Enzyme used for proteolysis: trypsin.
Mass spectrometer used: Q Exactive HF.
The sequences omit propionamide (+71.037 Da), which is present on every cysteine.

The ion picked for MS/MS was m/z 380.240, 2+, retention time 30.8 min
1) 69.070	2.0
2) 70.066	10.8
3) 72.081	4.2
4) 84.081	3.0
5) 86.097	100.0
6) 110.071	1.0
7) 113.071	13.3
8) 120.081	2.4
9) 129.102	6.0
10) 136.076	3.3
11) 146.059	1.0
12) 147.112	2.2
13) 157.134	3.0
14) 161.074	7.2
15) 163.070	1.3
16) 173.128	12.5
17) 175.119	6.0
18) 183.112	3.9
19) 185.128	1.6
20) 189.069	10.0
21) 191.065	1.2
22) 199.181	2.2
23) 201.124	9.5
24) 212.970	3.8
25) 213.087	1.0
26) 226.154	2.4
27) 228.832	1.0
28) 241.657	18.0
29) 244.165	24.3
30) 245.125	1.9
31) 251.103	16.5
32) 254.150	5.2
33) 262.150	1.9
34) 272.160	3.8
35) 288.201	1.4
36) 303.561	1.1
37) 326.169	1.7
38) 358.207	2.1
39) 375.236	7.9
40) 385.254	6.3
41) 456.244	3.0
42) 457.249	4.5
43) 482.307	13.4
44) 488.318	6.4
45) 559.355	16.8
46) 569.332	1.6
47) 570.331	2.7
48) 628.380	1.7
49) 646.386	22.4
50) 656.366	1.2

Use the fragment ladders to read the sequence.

Precursor neutral mass is 758.465 Da (m/z 380.240, charge state 2+).

y series (read from the C-terminus; start 19.018, water plus a proton):
y1 175.119: +156.101 = R
y2 262.150: +87.031 = S
y3 375.236: +113.086 = L/I
y4 488.318: +113.082 = L/I
y5 559.355: +71.037 = A
y6 646.386: +87.031 = S
MH+ exceeds the last y ion by 113.09, corresponding to L/I

From a start of one proton (1.007), the b ions read from the N-terminal end:
b2 201.124: +200.117 = possibly L/I + S, or T + V
b3 272.160: +71.036 = A

Matched peptide: ISAILSR. Calculated mass: 758.465 Da. Telling L from I takes more than these masses.

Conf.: 98%
Assigned peaks: 86.097: immonium L/I | 157.134: int(AI-CO) | 173.128: a2+ | 175.119: y1+ | 183.112: b2-H2O+ | 185.128: int(AI) | 201.124: b2+ | 244.165: a3+ | 245.125: y2-NH3+ | 254.150: b3-H2O+ | 262.150: y2+ | 272.160: b3+ | 358.207: y3-NH3+ | 375.236: y3+ | 488.318: y4+ | 559.355: y5+ | 628.380: y6-H2O+ | 646.386: y6+